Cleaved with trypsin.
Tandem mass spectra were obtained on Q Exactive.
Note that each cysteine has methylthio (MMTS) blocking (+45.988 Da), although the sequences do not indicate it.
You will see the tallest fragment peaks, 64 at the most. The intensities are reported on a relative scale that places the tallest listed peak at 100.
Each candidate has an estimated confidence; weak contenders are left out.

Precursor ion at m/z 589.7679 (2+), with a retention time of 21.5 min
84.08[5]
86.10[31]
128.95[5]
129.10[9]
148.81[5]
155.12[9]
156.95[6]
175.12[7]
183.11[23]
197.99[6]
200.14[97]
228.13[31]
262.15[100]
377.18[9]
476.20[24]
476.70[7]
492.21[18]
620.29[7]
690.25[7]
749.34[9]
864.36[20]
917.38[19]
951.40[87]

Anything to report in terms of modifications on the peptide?
Yes. Present: deamidation on N7.

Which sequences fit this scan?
{"NLSDEKN(+0.98)DSR": 0.99}

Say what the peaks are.
84.08	imm(K-NH3)
86.10	imm(L/I)
175.12	y1
200.14	a2
228.13	b2
262.15	y2
377.18	y3
476.20	y8++
492.21	y4
620.29	y5
749.34	y6
864.36	y7
917.38	b8
951.40	y8

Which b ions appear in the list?
b2 and b8.